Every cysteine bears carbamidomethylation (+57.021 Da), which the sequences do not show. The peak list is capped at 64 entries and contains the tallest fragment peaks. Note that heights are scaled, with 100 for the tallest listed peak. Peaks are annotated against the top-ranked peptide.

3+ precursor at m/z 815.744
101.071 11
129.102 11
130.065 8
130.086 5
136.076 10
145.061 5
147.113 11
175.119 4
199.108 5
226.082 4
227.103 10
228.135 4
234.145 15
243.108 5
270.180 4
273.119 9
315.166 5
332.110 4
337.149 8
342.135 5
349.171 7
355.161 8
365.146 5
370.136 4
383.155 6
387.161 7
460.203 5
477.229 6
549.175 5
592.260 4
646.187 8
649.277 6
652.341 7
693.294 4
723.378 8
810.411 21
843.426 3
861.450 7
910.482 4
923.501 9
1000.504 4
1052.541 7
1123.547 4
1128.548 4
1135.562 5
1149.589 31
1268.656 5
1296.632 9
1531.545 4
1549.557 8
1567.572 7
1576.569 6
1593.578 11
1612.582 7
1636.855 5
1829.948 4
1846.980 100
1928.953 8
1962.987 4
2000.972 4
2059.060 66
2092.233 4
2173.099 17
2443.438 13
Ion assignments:
  175.12 y1 +R
  652.34 y5
  723.38 y6 +A
  810.41 y7 +S
  923.50 y8 +L
  1052.54 y9 +E
  1149.59 y10 +P
  1636.86 y14
  1846.98 y16 +PI
  2059.06 y18 +PD
  2173.10 y19 +N
  145.06 b2 +SG
  273.12 b3 +Q
  387.16 b4 +N
  1128.55 b10
  1296.63 b12 +PA
  1829.95 y16-NH3
  370.14 b4-NH3
  199.11 PE-CO internal
  227.10 PE internal
  243.11 QN internal
  315.17 NSL internal
  365.15 YNS internal
  101.07 immonium Q
  136.08 immonium Y
First choice: SGQNPDPIRYPAPELSAYNSLR
Probability: 99%
Modifications: none | Molecular formula: C107H165N31O35 | Calculated monoisotopic mass: 2444.2084 Da | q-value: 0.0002 | Neutral mass: 2444.210 Da

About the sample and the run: Digestion was done with trypsin. The software merged each recognised isotope cluster into one peak at charge 1.